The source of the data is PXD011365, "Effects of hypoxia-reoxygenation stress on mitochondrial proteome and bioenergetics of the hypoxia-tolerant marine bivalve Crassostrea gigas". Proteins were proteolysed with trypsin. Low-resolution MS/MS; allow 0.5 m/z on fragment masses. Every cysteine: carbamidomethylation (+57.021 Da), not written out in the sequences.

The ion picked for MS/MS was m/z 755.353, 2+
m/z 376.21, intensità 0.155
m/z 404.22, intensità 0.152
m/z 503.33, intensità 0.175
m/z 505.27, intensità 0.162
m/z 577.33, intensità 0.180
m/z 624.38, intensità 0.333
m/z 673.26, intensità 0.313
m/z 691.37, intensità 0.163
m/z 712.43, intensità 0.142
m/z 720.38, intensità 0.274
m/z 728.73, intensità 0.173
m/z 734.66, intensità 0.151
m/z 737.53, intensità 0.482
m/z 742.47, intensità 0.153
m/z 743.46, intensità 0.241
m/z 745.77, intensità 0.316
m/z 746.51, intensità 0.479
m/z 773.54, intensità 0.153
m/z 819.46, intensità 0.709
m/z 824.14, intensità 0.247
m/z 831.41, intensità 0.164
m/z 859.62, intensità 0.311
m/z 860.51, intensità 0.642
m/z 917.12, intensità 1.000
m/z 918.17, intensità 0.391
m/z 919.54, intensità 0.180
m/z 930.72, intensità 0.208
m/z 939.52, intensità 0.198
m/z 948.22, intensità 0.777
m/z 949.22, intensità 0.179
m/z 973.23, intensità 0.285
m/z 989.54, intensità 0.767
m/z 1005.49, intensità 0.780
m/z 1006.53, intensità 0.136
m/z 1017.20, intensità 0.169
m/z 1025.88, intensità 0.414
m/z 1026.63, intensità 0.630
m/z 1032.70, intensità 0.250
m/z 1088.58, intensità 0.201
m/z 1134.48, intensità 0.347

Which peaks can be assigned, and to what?
b3 = 376.21, y9++ = 503.33, b4 = 505.27, y5 = 577.33, y11++ = 624.38, b6-H2O = 673.26, b6 = 691.37, precursor-H2O++ = 746.51, y7 = 819.46, y9 = 1005.49, y9 isotope = 1006.53, y10 = 1134.48

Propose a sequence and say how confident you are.
* DFLESVNQDLDSK (prob. 0.99)